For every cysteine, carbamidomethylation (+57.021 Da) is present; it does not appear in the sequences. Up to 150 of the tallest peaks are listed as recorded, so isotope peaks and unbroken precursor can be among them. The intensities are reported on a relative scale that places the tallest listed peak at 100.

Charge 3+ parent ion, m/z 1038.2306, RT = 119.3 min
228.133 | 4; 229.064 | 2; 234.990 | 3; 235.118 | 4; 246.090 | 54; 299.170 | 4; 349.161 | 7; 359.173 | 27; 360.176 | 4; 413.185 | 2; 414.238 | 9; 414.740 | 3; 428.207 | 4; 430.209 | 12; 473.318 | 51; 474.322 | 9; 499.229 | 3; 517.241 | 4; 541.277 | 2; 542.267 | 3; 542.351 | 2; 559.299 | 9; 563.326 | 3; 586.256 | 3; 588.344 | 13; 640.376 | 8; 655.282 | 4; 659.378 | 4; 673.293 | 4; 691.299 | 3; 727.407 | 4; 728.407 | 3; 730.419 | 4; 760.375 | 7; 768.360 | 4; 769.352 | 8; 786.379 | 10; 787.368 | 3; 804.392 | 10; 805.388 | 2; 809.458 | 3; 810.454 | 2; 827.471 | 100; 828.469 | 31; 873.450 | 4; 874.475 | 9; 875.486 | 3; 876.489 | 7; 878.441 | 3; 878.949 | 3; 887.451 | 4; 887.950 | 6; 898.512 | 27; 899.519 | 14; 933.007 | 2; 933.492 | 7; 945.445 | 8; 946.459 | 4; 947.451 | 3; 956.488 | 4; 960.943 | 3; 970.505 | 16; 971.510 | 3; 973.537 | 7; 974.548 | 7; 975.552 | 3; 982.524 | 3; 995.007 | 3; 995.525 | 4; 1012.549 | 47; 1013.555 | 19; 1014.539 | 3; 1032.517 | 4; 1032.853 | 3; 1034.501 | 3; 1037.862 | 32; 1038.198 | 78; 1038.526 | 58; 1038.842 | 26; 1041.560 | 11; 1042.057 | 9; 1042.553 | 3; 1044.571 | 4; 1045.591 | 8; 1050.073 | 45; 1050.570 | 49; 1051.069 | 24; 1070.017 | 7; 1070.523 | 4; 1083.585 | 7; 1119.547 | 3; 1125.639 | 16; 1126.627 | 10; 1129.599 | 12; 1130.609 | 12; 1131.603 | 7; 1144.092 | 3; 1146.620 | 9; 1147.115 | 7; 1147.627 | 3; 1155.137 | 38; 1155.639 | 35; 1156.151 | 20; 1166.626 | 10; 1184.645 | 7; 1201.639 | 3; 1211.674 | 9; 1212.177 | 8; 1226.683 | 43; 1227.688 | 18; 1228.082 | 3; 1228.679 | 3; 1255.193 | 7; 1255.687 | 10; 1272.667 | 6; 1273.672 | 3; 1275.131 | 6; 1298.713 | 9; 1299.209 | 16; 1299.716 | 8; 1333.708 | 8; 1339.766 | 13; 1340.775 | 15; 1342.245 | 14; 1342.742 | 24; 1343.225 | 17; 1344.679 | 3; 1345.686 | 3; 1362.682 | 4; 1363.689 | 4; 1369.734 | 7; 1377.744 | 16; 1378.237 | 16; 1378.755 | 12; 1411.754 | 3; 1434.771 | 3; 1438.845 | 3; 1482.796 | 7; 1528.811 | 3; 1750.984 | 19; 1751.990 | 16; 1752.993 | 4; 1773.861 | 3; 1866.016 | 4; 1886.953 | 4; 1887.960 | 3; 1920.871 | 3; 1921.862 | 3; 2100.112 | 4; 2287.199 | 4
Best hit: MNIASSSLPIPHNPTNVITLNAPAAN(+0.98)GIKR
ID confidence: 0.99
Mods: deamidation on N26 | Elemental formula: C135H226N40O42S | Calculated mass: 3111.6499 Da | Bond coverage: 21 of 29 | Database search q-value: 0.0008
Marked peaks:
228.133 internal NI
229.064 b(2)-NH3+
235.118 internal PH
246.090 b(2)+
299.170 internal NIA
349.161 internal PHN
359.173 b(3)+
360.176 b(3)+ M+1
413.185 b(4)-NH3+
414.238 y(8)++
414.740 y(8)++ M+1
430.209 b(4)+
473.318 y(4)+
474.322 y(4)+ M+1
499.229 b(5)-H2O+
517.241 b(5)+
559.299 internal PIPHN
563.326 y(11)++
586.256 b(6)-H2O+
588.344 y(5)+
659.378 y(6)+
673.293 b(7)-H2O+
691.299 b(7)+
730.419 y(7)+
786.379 b(8)-H2O+
787.368 b(8)-NH3+
804.392 b(8)+
827.471 y(8)+
828.469 y(8)+ M+1
878.441 b(17)-H2O++
878.949 b(17)-H2O++ M+1
887.451 b(17)++
887.950 b(17)++ M+1
898.512 y(9)+
899.519 y(9)+ M+1
933.007 y(18)++
995.525 y(10)-NH3+
1012.549 y(10)+
1013.555 y(10)+ M+1
1014.539 b(10)+
1041.560 y(20)-NH3++
1042.057 y(20)-NH3++ M+1
1042.553 y(20)-NH3++ M+2
1050.073 y(20)++
1050.570 y(20)++ M+1
1051.069 y(20)++ M+2
1125.639 y(11)+
1146.620 y(22)-NH3++
1147.115 y(22)-NH3++ M+1
1155.137 y(22)++
1155.639 y(22)++ M+1
1211.674 y(23)++
1212.177 y(23)++ M+1
1226.683 y(12)+
1227.688 y(12)+ M+1
1255.193 y(24)++
1255.687 y(24)++ M+1
1298.713 y(25)++
1299.209 y(25)++ M+1
1299.716 y(25)++ M+2
1333.708 y(26)-NH3++
1339.766 y(13)+
1340.775 y(13)+ M+1
1342.245 y(26)++
1342.742 y(26)++ M+1
1344.679 b(13)-H2O+
1345.686 b(13)-H2O+ M+1
1362.682 b(13)+
1363.689 b(13)+ M+1
1377.744 y(27)++
1378.237 y(27)++ M+1
1438.845 y(14)+
1482.796 y(29)-NH3++
1750.984 y(17)+
1751.990 y(17)+ M+1
1752.993 y(17)+ M+2
1886.953 b(18)+
1887.960 b(18)+ M+1

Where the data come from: This sample is of Arabidopsis thaliana origin. Co-immunoprecipitation proteomics in Arabidopsis flower buds to identify partners of the cytosolic RNA exosome. GFP-tagged RST1, RIPR, RRP41, RRP45B/CER7 and RRP45A were used as baits, compared with control IPs (wild type or free GFP with anti-GFP antibodies, and anti-HA IPs). Flower buds lysed in Tris/NaCl/Triton buffer; anti-GFP (or anti-HA control) magnetic microbead IP on MACS columns; on-bead elution, trypsin digestion; nanoLC-MS/MS on EASY-nLC 1000 with Q Exactive Plus. Experimental condition: strain: Col-0; material: flower buds. Proteins were digested with trypsin.